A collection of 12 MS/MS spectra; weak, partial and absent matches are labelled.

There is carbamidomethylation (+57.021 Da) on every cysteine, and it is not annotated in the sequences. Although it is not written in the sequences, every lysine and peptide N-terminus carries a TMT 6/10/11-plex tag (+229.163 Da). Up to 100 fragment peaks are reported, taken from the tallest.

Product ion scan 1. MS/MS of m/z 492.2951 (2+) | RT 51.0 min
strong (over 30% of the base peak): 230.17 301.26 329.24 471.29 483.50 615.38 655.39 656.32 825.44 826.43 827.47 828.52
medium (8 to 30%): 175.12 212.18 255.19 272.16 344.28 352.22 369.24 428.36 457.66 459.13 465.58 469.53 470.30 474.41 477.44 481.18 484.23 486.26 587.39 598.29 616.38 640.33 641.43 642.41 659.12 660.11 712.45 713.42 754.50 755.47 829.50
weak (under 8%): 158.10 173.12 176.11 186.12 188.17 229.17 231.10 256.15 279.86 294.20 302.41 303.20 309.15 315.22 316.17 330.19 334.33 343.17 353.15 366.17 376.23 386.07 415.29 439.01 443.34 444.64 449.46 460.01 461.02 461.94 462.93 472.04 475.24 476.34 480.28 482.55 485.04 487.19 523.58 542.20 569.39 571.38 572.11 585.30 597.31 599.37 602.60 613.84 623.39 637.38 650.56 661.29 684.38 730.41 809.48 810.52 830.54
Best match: LSPAGGPR (65%) / VSGAAPPR (5%) / none of these (30%)
The fragments do not clearly separate these candidates.
Precursor neutral mass: 982.576 Da
Peak labels for the first candidate: 175.12 y1; 272.16 y2; 329.24 y3; 343.17 b1; 598.29 b4; 655.39 b5; 712.45 b6; 809.48 b7; 158.10 y1-NH3; 255.19 y2-NH3; 369.24 y4-NH3; 623.39 y7-H2O; 637.38 b5-H2O; 315.22 a1; 483.50 p-H2O^2+; 656.32 b5 M+1; 810.52 b7 M+1

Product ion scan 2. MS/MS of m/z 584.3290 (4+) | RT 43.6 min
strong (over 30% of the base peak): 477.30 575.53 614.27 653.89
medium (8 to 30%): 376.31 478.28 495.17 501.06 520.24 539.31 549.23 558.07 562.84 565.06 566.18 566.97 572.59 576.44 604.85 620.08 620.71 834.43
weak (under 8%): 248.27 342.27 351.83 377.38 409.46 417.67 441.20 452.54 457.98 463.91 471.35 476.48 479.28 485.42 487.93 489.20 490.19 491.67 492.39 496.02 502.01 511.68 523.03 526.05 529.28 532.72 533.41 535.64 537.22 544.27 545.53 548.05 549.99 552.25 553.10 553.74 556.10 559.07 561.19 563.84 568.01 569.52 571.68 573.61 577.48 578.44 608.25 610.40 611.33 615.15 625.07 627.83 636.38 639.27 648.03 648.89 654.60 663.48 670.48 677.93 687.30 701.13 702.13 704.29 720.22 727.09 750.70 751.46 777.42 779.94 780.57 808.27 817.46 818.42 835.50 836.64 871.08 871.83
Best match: no confident match
Precursor neutral mass: 2333.287 Da

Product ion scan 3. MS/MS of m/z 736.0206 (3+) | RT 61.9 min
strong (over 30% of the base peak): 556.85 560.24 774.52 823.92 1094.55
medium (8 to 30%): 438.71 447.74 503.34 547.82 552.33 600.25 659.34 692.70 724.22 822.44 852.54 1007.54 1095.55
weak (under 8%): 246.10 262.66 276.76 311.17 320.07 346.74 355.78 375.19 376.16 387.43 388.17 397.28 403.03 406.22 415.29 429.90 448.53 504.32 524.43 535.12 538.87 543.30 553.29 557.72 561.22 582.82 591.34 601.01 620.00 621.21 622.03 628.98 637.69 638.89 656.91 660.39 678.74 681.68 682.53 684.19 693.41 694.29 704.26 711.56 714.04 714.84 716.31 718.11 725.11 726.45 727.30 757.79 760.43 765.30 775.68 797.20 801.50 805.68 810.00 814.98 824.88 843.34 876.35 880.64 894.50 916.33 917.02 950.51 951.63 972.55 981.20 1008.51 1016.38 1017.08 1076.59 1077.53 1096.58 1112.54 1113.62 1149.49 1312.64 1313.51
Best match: METSSM[Oxidation]LSSLNDECK (45%) / M[Oxidation]ETSSMLSSLNDECK (10%) / none of these (45%)
Positional isomers that this scan does not fully resolve.
Precursor neutral mass: 2205.040 Da
Peak labels for the first candidate: 447.74 y5^2+; 1007.54 y6; 1094.55 y7; 765.30 b5; 1112.54 b8; 556.85 b8^2+; 600.25 b9^2+; 1312.64 b10; 656.91 b10^2+; 547.82 y7^2+ or b8-H2O^2+; 1008.51 y6 M+1; 1095.55 y7 M+1; 1113.62 b8 M+1; 1313.51 b10 M+1

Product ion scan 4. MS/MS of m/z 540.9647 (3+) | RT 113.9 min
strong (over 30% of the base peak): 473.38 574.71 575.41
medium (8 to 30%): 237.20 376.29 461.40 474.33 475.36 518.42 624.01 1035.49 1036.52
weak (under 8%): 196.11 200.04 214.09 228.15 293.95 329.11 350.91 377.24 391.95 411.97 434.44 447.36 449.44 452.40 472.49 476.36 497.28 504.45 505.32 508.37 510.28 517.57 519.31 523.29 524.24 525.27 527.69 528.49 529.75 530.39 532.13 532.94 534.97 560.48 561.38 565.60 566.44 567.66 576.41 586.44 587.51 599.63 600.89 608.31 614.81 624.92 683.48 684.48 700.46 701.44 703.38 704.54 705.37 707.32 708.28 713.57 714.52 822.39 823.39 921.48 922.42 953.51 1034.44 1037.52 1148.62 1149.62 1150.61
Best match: none found
Precursor neutral mass: 1619.872 Da

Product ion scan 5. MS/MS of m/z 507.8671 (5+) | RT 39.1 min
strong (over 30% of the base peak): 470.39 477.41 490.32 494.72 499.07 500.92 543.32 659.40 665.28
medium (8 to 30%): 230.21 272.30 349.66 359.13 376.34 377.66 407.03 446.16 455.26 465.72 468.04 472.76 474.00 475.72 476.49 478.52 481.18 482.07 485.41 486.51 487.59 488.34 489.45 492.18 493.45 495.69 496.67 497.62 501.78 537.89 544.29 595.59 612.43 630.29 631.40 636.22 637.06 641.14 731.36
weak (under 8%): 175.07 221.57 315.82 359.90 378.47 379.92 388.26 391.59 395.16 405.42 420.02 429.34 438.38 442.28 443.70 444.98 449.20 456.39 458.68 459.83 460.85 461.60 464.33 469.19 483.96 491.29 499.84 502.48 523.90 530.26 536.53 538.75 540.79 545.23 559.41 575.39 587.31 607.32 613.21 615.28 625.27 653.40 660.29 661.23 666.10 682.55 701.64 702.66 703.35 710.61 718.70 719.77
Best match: not identified
Precursor neutral mass: 2534.299 Da

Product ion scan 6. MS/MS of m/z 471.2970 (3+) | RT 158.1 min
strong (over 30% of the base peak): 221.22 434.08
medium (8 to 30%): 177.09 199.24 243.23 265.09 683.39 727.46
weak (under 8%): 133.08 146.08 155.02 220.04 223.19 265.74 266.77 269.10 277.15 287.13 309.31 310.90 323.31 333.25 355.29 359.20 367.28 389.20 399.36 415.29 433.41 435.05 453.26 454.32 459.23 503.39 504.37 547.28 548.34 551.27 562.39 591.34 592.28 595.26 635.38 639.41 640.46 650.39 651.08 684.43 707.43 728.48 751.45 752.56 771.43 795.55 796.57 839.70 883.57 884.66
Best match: no reliable match
Precursor neutral mass: 1410.869 Da

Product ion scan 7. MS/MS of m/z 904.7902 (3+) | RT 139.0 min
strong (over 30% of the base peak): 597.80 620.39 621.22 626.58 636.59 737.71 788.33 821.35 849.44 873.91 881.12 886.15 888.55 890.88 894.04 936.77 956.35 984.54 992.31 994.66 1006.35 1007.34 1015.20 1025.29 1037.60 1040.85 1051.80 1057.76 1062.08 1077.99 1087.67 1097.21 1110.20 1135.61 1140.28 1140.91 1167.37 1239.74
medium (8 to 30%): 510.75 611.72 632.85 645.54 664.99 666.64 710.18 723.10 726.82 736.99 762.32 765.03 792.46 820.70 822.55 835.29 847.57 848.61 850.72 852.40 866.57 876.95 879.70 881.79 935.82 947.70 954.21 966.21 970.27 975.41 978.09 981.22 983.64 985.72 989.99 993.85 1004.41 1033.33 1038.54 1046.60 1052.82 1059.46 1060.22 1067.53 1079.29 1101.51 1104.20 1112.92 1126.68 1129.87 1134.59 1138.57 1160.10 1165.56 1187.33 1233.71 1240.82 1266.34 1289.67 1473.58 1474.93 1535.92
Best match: FFAQSQSLTPSPGWQSLGSSQSR (75%) / none of these (25%)
Precursor neutral mass: 2711.349 Da
Peak labels: 821.35 y8; 1135.61 y10; 1289.67 y12; 645.54 y12^2+; 1473.58 y14; 737.71 y14^2+; 788.33 y15^2+; 1059.46 y20^2+; 1138.57 b8; 1239.74 b9; 989.99 b16^2+; 1046.60 b17^2+; 792.46 b5-H2O; 981.22 b16-H2O^2+; 1240.82 b9 M+1

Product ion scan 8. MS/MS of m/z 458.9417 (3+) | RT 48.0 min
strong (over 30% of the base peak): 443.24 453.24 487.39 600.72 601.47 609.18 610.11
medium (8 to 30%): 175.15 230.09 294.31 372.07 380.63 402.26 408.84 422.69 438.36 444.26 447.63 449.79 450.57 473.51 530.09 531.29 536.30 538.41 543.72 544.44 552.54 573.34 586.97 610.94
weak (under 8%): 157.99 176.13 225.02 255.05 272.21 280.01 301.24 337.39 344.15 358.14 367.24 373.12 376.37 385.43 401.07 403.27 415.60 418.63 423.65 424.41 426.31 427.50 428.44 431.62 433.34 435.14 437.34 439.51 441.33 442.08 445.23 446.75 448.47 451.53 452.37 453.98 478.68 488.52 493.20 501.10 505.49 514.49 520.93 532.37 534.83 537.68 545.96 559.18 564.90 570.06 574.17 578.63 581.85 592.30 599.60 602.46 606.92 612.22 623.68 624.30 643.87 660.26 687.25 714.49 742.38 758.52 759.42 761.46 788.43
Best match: KQEELNR (80%) / none of these (20%)
Precursor neutral mass: 1373.803 Da
Peak labels: 175.15 y1; 402.26 y3; 531.29 y4; 660.26 y5; 788.43 y6; 294.31 b1^2+; 422.69 b3^2+; 487.39 b4^2+; 543.72 b5^2+; 600.72 b6^2+; 453.24 p-H2O^3+; 403.27 y3 M+1

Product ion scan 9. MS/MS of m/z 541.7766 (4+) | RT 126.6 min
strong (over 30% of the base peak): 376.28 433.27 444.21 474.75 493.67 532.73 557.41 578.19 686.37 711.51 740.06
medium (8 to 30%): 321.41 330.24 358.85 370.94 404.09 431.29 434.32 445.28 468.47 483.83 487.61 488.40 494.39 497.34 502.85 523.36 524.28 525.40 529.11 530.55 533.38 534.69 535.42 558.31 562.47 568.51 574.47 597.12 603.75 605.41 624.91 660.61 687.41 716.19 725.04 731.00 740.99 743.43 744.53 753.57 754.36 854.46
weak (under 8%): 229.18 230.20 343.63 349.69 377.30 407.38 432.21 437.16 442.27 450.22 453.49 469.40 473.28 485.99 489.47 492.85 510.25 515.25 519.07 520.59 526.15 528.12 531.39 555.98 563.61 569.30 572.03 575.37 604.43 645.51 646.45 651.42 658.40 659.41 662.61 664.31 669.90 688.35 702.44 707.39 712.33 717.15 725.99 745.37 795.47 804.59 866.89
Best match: not identified
Precursor neutral mass: 2163.077 Da

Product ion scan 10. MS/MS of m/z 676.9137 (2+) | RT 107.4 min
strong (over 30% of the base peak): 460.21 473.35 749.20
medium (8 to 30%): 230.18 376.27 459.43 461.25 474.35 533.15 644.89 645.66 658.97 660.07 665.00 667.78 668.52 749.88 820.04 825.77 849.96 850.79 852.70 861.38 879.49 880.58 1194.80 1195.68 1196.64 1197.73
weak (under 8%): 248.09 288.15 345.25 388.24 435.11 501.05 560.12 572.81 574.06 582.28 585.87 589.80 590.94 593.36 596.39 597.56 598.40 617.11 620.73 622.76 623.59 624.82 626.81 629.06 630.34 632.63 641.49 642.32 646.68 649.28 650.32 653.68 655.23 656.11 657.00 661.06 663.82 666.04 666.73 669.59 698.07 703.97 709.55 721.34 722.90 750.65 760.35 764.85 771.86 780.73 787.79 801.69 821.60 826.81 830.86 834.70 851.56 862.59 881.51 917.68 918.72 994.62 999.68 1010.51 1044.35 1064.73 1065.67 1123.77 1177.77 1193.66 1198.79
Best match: unknown
Precursor neutral mass: 1351.813 Da

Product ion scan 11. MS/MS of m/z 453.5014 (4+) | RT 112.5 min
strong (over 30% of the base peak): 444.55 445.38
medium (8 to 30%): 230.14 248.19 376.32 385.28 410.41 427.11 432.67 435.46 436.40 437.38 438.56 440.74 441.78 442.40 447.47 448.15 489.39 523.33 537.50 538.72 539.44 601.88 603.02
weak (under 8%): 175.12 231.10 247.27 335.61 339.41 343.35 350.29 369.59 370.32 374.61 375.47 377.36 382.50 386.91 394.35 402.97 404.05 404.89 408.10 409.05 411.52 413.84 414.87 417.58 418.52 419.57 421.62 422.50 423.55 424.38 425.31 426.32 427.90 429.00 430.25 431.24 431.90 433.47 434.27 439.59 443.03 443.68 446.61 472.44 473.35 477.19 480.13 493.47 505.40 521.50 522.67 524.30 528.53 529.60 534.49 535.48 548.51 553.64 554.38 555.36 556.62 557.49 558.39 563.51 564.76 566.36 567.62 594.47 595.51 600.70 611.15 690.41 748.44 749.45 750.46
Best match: unknown
Precursor neutral mass: 1809.976 Da

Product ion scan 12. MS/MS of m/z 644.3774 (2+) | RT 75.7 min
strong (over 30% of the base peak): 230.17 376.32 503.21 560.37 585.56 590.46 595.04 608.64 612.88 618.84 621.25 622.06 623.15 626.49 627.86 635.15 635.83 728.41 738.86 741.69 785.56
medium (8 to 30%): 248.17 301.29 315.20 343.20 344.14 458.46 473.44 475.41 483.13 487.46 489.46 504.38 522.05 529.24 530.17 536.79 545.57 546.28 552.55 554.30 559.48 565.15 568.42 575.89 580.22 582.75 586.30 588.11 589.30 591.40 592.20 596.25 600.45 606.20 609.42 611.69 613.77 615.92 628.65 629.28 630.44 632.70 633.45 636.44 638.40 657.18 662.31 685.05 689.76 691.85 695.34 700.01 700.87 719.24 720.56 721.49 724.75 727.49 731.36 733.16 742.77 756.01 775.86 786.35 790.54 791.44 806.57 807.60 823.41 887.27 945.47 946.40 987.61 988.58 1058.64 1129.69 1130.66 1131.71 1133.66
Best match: unassigned
Precursor neutral mass: 1286.740 Da

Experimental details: The sample derives from Homo sapiens. The study used BioID2 proximity labeling in intact cells to find proteins that selectively interact with the GTP-bound (active) form of Gαi1. Biotinylated proteins from cells expressing BioID2-tagged Gαi1 constructs, including a constitutively active mutant, were compared by TMT 10-plex quantitative proteomics. All conditions are multiplexed in one pooled, fractionated sample. The proteins had been digested by trypsin. Recorded with CID fragmentation (instrument: Orbitrap Fusion). Expect fragment mass errors of up to 0.5 m/z.